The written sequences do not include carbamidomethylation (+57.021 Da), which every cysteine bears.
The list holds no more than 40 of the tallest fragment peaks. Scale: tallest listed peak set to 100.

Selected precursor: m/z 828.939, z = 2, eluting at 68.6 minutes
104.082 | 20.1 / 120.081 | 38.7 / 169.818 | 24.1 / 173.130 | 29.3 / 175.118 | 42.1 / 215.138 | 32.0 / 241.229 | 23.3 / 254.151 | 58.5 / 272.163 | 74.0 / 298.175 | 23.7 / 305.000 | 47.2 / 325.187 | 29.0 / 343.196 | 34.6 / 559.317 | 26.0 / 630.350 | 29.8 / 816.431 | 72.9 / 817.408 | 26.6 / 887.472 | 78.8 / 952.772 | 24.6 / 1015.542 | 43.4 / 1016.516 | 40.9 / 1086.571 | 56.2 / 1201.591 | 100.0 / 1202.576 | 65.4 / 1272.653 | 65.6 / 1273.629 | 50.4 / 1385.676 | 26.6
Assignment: IGTLADAQAWAAEIAR - very strong, 99%
Modified residues: none
Elemental formula: C73H117N21O23
Matched intensity: 60%
Bonds covered: 10 of 15
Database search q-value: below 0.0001
Precursor neutral mass: 1655.863 Da
Explained peaks: 175.118 y1, 215.138 internal TL, 254.151 b3-H2O, 272.163 b3, 343.196 internal GTLA, 559.317 y5, 630.350 y6, 816.431 y7, 887.472 y8, 1015.542 y9, 1086.571 y10, 1201.591 y11, 1272.653 y12

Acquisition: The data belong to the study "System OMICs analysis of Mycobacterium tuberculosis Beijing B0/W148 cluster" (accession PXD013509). The sample analysed here came from Mycobacterium tuberculosis. Cells grown statically in Middlebrook 7H9 with OADC, bead-beating lysis, SDS/DTT, 1D SDS-PAGE, in-gel trypsin digestion (fractionated or total load), C18 cleanup; nano-LC C18 with Q Exactive HF, data-dependent top-25 HCD. The sample: material: cells; medium: Middlebrook 7H9 with OADC; extract: whole-cell lysate, in-gel trypsin digest. The protease used was trypsin.